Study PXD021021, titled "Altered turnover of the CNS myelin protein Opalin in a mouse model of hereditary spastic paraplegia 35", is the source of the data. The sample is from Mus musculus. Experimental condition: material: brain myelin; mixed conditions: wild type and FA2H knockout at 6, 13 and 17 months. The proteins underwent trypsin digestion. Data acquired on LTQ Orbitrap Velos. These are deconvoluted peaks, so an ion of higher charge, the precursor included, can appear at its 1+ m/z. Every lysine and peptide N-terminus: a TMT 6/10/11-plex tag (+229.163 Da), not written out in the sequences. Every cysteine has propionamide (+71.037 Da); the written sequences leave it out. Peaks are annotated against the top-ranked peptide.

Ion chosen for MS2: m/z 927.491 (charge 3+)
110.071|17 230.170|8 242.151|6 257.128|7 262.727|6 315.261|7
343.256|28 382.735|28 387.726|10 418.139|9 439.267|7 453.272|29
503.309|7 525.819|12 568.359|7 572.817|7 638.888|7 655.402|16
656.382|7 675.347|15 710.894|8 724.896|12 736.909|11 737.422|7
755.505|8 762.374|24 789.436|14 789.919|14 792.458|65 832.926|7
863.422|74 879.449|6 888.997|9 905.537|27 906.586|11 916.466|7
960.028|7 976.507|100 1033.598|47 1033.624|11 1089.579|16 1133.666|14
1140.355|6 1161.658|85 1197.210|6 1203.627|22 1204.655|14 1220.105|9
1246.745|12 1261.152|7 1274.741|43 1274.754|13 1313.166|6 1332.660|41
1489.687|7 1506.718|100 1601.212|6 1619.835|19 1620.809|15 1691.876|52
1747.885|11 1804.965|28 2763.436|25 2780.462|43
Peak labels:
  675.347 y6
  762.374 y7
  863.422 y8
  976.507 y9
  1089.579 y10
  1203.627 y11
  1332.660 y12
  1506.718 y13
  1619.835 y14
  1747.885 y15
  343.256 b1
  568.359 b3
  655.402 b4
  792.458 b5
  905.537 b6
  453.272 b6^2
  1033.598 b7
  1161.658 b8
  1274.741 b9
  724.896 b10^2
  1691.876 b12
  1804.965 b13
  1489.687 y13-17
  387.726 b5-18^2
  572.817 b8-17^2
  315.261 a1
  1133.666 a8
  1246.745 a9
  2780.462 precursor
  242.151 internal IQ
  418.139 internal CEN
  110.071 immonium H
  230.170 tag ion
Rank 1: IPQSHIQQICENILTSGENLSR
Est. probability: 0.99
Modifications: only the fixed ones
Chemical formula: C115[13C]4H199N34[15N]O39S
Calculated mass: 2779.4490 Da
Cleavages seen: 15 of 21
Protein match: Glutathione S-transferase LANCL1 (Lancl1, O89112)
Protein positions: 174-195
Organism: Mus musculus
Stretches of unproven order: P2-Q3, G17-R22